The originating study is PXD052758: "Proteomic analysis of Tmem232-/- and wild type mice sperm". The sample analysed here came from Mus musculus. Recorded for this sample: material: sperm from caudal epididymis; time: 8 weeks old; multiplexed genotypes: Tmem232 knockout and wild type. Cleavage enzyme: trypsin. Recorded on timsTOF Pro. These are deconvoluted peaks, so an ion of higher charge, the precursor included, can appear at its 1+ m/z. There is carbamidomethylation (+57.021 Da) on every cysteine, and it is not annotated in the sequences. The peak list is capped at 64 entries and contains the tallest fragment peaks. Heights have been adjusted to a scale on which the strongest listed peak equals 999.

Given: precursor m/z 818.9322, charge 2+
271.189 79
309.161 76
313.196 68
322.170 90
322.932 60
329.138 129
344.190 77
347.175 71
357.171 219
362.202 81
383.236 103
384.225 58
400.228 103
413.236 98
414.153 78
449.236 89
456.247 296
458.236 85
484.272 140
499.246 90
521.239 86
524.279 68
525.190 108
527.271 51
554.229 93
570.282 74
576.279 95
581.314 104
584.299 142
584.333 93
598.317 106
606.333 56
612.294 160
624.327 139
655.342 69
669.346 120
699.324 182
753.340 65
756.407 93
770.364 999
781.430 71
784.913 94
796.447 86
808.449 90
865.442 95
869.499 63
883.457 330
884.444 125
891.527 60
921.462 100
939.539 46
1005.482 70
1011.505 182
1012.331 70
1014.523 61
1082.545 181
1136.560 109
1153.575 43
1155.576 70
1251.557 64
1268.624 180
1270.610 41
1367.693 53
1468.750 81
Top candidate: AVVVN(+0.98)AAQLASYSQSK
Confidence: confident
Next best: none found
Chemical formula: C71H117N19O25; Theoretical neutral mass: 1635.8468 Da; Precursor error: +1.9 ppm; Matched intensity: 42%; Backbone bonds with an ion: 11 of 15; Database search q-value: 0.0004; Protein match: Mitochondrial 2-oxoglutarate/malate carrier protein (Slc25a11, Q9CR62); Position in protein: 191-206; Protein's organism: Mus musculus; Precursor neutral mass: 1635.850 Da; Residues whose order the peaks leave open: A1-V3, Q14-K16
Peaks accounted for: {"362.202": "y3", "449.236": "y4", "612.294": "y5", "699.324": "y6", "770.364": "y7", "883.457": "y8", "1011.505": "y9", "1082.545": "y10", "1153.575": "y11", "1268.624": "y12", "1367.693": "y13", "484.272": "b5", "344.190": "y3-H2O", "753.340": "y7-NH3", "865.442": "y8-H2O", "1136.560": "y11-NH3", "384.225": "int(AAQL)", "413.236": "int(VVVN(+0.98))"}